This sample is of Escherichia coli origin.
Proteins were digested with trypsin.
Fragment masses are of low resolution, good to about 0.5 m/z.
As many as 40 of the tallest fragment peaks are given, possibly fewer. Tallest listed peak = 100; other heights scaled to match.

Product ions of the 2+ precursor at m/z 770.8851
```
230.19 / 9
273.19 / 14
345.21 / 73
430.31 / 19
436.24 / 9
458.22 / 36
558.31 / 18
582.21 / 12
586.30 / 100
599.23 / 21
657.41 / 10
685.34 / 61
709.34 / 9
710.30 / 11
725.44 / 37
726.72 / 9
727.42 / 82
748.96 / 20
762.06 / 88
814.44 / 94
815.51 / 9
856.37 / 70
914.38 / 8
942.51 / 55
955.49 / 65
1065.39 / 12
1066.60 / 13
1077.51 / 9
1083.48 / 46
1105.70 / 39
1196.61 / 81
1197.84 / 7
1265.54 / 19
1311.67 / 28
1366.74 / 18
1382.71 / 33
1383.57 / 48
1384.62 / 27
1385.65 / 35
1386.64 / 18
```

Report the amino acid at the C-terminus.
Arginine (R)

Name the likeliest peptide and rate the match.
[+229.1629]-DLQVEQYC[+57.0215]TR
Estimated probability: 0.99
Runners-up: n/a

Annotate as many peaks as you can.
b1	345.21
a2	430.31
y3	436.24
b2	458.22
a3	558.31
y4-NH3	582.21
b3	586.30
y4	599.23
a4	657.41
b4	685.34
y5-H2O	709.34
y5-NH3	710.30
y5	727.42
p-H2O 2+	762.06
b5	814.44
b5 isotope	815.51
y6	856.37
a6	914.38
b6	942.51
y7	955.49
y8-H2O	1065.39
y8	1083.48
b7	1105.70
y9	1196.61
b8	1265.54
b9	1366.74